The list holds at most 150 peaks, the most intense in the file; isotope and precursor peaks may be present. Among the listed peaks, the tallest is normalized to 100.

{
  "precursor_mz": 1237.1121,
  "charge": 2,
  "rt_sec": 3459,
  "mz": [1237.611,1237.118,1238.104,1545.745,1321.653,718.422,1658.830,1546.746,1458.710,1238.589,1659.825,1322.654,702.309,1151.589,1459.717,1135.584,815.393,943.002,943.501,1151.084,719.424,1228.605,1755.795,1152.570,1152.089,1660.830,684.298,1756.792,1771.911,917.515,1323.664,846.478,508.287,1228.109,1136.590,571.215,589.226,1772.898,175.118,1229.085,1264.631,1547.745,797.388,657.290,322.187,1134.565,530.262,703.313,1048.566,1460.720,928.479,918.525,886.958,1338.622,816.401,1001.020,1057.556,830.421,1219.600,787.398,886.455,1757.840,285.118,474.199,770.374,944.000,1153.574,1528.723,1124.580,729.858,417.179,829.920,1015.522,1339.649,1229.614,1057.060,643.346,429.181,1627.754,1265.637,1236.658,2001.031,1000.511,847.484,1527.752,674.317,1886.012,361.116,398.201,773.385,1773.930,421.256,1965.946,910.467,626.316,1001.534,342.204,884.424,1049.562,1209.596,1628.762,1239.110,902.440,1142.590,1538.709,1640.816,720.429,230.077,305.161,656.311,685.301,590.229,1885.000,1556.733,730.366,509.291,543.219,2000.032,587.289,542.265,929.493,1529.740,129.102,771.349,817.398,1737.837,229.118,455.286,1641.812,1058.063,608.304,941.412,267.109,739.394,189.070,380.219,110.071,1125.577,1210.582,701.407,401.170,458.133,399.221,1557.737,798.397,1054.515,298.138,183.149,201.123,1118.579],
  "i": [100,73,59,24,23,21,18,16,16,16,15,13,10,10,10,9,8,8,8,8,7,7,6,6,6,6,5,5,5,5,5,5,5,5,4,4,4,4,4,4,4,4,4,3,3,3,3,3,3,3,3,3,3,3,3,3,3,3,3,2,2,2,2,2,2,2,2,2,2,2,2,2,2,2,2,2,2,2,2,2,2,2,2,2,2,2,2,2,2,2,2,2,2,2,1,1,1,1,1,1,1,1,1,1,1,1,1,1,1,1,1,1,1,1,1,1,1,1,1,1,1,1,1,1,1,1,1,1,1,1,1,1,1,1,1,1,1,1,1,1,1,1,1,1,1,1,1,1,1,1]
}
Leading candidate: GDGMLDLILSHGESMAQPLSVFR (very strong, 99%)
Formula: C107H173N29O34S2 | Precursor error: -1.8 ppm | Share of listed intensity explained: 90% | Cleavages seen: 20 of 22 | Organism: Homo sapiens | Measured neutral mass: 2472.210 Da
Fragment assignments: 175.118: y1, 322.187: y2, 421.256: y3, 508.287: y4, 718.422: y6, 846.478: y7, 917.515: y8, 1048.566: y9, 1135.584: y10, 1264.631: y11, 1321.653: y12, 1458.710: y13, 729.858: y13^2+, 1545.745: y14, 773.385: y14^2+, 1658.830: y15, 829.920: y15^2+, 1771.911: y16, 886.455: y16^2+, 1885.000: y17, 943.002: y17^2+, 2000.032: y18, 1000.511: y18^2+, 1057.060: y19^2+, 1151.084: y21^2+, 230.077: b3, 361.116: b4, 474.199: b5, 589.226: b6, 702.309: b7, 815.393: b8, 928.479: b9, 1015.522: b10, 1152.570: b11, 1209.596: b12, 1338.622: b13, 1627.754: b16, 1755.795: b17, 1965.946: b19, 305.161: y2-NH3, 701.407: y6-NH3, 1118.579: y10-NH3, 1527.752: y14-H2O, 1528.723: y14-NH3, 1640.816: y15-H2O, 1142.590: y21-NH3^2+, 571.215: b6-H2O, 684.298: b7-H2O, 797.388: b8-H2O, 910.467: b9-H2O, 1134.565: b11-H2O, 1538.709: b15-H2O, 674.317: a7, 787.398: a8, 1124.580: a11, 1228.109: p-H2O^2+, 1237.118: p^2+, 189.070: int(GM), 201.123: int(LS), 229.118: int(LD), 342.204: int(LDL), 417.179: int(DGML), 455.286: int(LDLI), 110.071: imm. H, 509.291: y4 M+1, 590.229: b6 M+1, 685.301: b7-H2O M+1, 703.313: b7 M+1, 719.424: y6 M+1, 720.429: y6 M+2, 730.366: y13^2+ M+1, 798.397: b8-H2O M+1, 816.401: b8 M+1, 817.398: b8 M+2, 830.421: y15^2+ M+1, 847.484: y7 M+1, 886.958: y16^2+ M+1, 918.525: y8 M+1, 943.501: y17^2+ M+1, 944.000: y17^2+ M+2, 1001.020: y18^2+ M+1, 1049.562: y9 M+1, 1057.556: y19^2+ M+1, 1058.063: y19^2+ M+2, 1125.577: a11 M+1, 1136.590: y10 M+1, 1151.589: y21^2+ M+1, 1152.089: y21^2+ M+2, 1153.574: b11 M+1, 1228.605: p-H2O^2+ M+1, 1237.611: p^2+ M+1, 1238.104: p^2+ M+2, 1265.637: y11 M+1, 1322.654: y12 M+1, 1323.664: y12 M+2, 1459.717: y13 M+1, 1460.720: y13 M+2, 1546.746: y14 M+1, 1547.745: y14 M+2, 1628.762: b16 M+1, 1641.812: y15-H2O M+1, 1659.825: y15 M+1, 1660.830: y15 M+2, 1756.792: b17 M+1, 1886.012: y17 M+1

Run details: The specimen is from Homo sapiens. These are HCD spectra.